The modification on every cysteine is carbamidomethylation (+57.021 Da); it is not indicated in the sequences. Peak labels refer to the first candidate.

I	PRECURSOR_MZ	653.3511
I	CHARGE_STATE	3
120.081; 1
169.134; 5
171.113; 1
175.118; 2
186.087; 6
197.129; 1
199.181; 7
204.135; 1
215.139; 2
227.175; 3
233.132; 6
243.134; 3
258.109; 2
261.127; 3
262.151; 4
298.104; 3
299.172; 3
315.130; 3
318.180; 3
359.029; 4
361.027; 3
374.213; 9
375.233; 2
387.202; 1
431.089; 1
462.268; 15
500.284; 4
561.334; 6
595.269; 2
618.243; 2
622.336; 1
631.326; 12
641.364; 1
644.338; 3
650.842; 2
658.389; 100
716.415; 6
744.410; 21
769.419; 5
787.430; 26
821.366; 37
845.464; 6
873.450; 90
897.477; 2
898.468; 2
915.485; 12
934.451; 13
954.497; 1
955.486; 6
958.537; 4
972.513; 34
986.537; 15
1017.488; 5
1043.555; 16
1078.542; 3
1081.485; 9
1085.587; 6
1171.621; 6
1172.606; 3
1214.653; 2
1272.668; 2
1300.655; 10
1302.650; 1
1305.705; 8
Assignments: internal-PV-CO at 169.134; internal-IG at 171.113; y1 at 175.118; internal-GQ at 186.087; internal-PV at 197.129; internal-EI-CO at 215.139; internal-EI at 243.134; internal-QE at 258.109; y2 at 262.151; internal-IGQ at 299.172; internal-GQE at 315.130; y3 at 375.233; b3 at 387.202; y4 at 462.268; b4 at 500.284; y5 at 561.334; b5 at 631.326; y6-NH3 at 641.364; b11²⁺ at 650.842; y6 at 658.389; a6 at 716.415; b6 at 744.410; y7-H2O at 769.419; y7 at 787.430; b7 at 873.450; y8-H2O at 897.477; y8-NH3 at 898.468; y8 at 915.485; y9-H2O at 954.497; y9-NH3 at 955.486; a8 at 958.537; y9 at 972.513; b8 at 986.537; b9 at 1043.555; y10 at 1085.587; b10 at 1171.621; y11 at 1214.653; a11 at 1272.668; b11 at 1300.655
Sequence: TREIMLEIGQEPVSLSR
Probability correct: 99%
Modified residues: none | Formula: C83H144N24O28S | Calculated monoisotopic mass: 1957.0303 Da | Error: +0.6 ppm | Backbone bonds with an ion: 14 of 16 | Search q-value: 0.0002 | Protein: Lambda-crystallin homolog (LOC113502390, A0A7E5WGB0) | Location: 172-188 | Observed mass: 1957.031 Da

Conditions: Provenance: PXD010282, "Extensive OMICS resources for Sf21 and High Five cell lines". Organisms in this study: Spodoptera frugiperda and Trichoplusia ni. Recorded for this sample: strain: High Five; material: cells; extract: tryptic peptides, high pH reversed-phase prefractionated; method: MaxQuant Andromeda peak list, HCD FTMS. Proteolysis: trypsin. Fragment m/z values are singly charged equivalents where a charge could be assigned, and as recorded otherwise.